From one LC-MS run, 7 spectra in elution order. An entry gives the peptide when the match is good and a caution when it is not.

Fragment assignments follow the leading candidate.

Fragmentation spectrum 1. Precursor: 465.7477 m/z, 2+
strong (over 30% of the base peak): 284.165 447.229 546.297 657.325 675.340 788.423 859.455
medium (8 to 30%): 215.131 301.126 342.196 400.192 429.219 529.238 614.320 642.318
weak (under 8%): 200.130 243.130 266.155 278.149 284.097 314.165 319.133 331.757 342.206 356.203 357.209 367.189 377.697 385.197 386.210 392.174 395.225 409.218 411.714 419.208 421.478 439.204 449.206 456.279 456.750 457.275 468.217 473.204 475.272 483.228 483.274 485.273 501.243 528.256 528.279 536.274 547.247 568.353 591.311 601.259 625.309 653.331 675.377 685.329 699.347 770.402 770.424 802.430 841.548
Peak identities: no assignments
Candidates: unassigned

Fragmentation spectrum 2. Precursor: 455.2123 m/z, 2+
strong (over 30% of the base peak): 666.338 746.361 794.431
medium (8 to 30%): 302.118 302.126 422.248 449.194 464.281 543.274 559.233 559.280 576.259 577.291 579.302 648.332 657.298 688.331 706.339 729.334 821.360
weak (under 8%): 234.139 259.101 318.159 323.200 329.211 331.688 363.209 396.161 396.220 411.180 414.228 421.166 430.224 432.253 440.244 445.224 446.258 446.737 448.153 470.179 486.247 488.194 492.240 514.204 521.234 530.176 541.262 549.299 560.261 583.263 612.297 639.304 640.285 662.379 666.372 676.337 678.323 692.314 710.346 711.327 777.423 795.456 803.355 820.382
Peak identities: no assignments
Candidates: unidentified

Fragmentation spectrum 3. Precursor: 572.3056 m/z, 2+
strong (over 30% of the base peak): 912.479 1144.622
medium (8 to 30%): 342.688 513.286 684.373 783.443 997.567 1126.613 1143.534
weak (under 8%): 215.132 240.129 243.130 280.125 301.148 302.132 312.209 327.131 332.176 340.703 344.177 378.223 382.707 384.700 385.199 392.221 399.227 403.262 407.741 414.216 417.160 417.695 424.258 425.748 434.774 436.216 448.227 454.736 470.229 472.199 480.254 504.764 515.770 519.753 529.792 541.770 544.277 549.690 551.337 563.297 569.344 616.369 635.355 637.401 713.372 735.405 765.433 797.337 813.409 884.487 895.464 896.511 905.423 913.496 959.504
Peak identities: no assignments
Candidates: unassigned

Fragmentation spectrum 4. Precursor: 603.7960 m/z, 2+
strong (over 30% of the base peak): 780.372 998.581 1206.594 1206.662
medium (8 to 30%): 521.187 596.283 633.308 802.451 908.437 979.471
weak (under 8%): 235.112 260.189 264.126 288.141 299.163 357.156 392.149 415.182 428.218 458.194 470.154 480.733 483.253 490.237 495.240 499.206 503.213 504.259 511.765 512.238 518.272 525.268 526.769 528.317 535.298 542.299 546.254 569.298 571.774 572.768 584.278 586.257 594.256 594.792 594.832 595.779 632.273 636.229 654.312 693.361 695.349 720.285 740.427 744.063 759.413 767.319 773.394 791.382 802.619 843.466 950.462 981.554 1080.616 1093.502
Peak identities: y4+ at 504.259, y5+ +E at 633.308, y6+ +F at 780.372, y7+ +Q at 908.437, y8+ +A at 979.471, y8++ at 490.237, y9+ +N at 1093.502, prec-H2O++ at 594.792, prec+ at 1206.594, internal FEDE at 521.187
Candidates:
#1 INAQFEDELK [95%]
Elemental formula: C53H83N13O19; Matched intensity: 28%; Bonds covered: 6 of 9

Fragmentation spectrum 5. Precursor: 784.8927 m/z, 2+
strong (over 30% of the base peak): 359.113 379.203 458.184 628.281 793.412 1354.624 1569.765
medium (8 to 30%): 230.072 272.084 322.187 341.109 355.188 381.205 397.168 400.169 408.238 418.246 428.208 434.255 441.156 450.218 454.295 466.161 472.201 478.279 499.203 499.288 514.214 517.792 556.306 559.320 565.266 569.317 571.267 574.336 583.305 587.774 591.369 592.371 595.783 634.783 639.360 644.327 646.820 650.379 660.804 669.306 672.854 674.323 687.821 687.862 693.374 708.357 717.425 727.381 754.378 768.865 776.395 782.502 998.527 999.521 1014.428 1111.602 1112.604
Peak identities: y6+ at 650.379, y9+ +GYQ at 998.527, y10+ +I at 1111.602, y10++ at 556.306, b2+ +ND at 230.072, b3+ +E at 359.113, b4+ +V at 458.184, b5+ +I at 571.267, b6+ +G at 628.281, y7-NH3++ at 381.205, b3-H2O+ at 341.109, b4-NH3+ at 441.156, y10+ 13C at 1112.604
Candidates:
#1 NDEVIGYQFVSLGK [65%]

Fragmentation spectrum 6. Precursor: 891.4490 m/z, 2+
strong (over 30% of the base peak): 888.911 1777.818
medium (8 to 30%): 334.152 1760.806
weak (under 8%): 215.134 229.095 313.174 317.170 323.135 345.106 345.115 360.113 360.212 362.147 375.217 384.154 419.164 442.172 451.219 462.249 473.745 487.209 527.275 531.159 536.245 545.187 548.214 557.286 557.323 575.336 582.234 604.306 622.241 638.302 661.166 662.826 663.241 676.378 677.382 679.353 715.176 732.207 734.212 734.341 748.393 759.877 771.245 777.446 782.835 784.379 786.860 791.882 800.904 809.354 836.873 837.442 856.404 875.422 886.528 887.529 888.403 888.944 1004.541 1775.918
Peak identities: no assignments
Candidates: no reliable match

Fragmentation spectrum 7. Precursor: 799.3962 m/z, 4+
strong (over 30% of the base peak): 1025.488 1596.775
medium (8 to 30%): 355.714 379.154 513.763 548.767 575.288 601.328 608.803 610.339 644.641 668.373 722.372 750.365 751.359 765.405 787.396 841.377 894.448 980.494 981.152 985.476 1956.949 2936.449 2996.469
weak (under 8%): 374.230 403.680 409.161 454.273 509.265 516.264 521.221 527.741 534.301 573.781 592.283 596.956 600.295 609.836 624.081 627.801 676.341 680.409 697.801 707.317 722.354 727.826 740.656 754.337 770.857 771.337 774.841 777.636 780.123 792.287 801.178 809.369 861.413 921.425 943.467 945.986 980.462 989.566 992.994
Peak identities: no assignments
Candidates: no reliable match

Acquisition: Proteins were proteolysed with trypsin.